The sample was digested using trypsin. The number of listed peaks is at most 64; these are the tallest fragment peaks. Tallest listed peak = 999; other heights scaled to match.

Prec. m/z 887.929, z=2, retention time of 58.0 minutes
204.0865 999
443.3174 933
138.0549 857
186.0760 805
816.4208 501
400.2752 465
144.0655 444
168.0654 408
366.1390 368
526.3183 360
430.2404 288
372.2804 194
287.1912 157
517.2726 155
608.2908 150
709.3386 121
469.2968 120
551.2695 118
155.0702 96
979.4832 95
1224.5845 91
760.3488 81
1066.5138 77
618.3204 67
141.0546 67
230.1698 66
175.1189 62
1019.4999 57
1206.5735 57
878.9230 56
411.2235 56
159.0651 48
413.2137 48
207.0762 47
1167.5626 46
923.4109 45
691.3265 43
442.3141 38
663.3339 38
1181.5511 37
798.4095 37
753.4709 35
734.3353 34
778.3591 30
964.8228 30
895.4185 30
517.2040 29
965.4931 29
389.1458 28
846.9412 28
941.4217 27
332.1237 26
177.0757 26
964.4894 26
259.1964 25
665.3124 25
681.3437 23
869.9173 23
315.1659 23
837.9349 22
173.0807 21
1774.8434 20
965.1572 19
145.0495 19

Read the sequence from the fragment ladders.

The precursor ion (m/z 887.929, charge 2+) has a neutral mass of 1773.843 Da.

For the y series, read from the C-terminus and start from water plus a proton (19.018):
y1 175.1189: +156.1011 = R
y ion 430.2404: +255.1215 = residues left unassigned
y ion 517.2726: +87.0322 = S
y ion 618.3204: +101.0478 = T
y ion 816.4208: +198.1004 = a gap consistent with P + T
y ion 979.4832: +163.0624 = Y
y ion 1066.5138: +87.0306 = S
y ion 1167.5626: +101.0488 = T
y ion 1224.5845: +57.0219 = G
The whole peptide (MH+) lies 550.27 above the last y ion, matching residues left unassigned

b series | from N-terminus | start H+ (1.007):
b1 287.1912: +286.1839 = G with the terminal +229.16
b2 400.2752: +113.0840 = L/I
b3 551.2695: +150.9943 = C(+47.98)
b4 608.2908: +57.0213 = G
b5 709.3386: +101.0478 = T

Reading, N- to C-terminus: (+229.16)-GLC(+47.98)GTSY[gap 198.1004]TS[gap 255.1215]R (unresolved stretches are given as masses). L stands for leucine or isoleucine, which have the same mass.

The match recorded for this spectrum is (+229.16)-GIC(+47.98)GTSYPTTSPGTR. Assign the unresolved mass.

198.1004: PT, 198.100 by calculation
255.1215: PGT, 255.122 by calculation
Its calculated mass is 1773.841 Da, and the precursor gives 1773.843.

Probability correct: 90%
Interpreted peaks: y1 175.12, tag ion 230.17, a1 259.20, b1 287.19, a2 372.28, b2 400.28, y4-17 413.21, y4 430.24, y5 517.27, b3 551.27, b4 608.29, y6 618.32, a5 681.34, b5-18 691.33, b5 709.34, b6-18 778.36, y8-18 798.41, y8 816.42, precursor-18^2 878.92, b7-18 941.42, y9 979.48, y10 1066.51, y11 1167.56, y12-18 1206.57, y12 1224.58, precursor 1774.84